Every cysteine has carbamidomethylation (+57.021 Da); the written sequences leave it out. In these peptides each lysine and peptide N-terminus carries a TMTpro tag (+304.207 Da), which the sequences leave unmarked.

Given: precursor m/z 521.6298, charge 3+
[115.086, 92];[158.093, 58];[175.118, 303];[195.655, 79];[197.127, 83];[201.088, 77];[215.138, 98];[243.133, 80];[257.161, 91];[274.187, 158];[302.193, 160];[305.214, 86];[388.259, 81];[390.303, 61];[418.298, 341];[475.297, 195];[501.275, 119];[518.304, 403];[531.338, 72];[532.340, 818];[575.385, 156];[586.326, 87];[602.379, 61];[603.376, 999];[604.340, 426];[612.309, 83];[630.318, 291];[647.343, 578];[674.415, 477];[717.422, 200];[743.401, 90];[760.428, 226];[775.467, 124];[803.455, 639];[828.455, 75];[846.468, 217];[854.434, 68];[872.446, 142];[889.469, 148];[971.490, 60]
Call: INAAEIESR(cit)VR
Assignment confidence: 0.90
Elemental formula: C60[13C]7H116N18[15N]2O22; Calculated monoisotopic mass: 1561.8749 Da; Mass error: -4.7 ppm; Cleavages seen: 9 of 10; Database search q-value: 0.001; Protein: Tyrosine-protein phosphatase non-receptor type 11 (PTPN11, Q06124); Location: 221-231; Taxon: Homo sapiens; Order not fixed by the main ion series: S8-R9
Annotation:
ion	m/z
y(1)	175.118
y(2)	274.187
y(4)	518.304
y(5)	647.343
y(6)	760.428
y(7)	889.469
b(1)	418.298
b(2)	532.340
b(3)	603.376
b(4)	674.415
b(5)	803.455
y(1)-17	158.093
y(2)-17	257.161
y(4)-17	501.275
y(5)-17	630.318
y(6)-17	743.401
y(7)-17	872.446
a(1)	390.303
a(3)	575.385
internal-AE	201.088
internal-EI-28	215.138
internal-EI	243.133
intact tag	305.214

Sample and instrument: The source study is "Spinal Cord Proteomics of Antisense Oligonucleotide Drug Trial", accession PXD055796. Sample species: Homo sapiens. Experimental condition: run type: fraction series; material: spinal cord tissue; extract: high-pH reversed-phase peptide fraction; fraction: 60. Protease: trypsin. The peptide ions were fragmented by HCD; the mass spectrometer was Orbitrap Astral.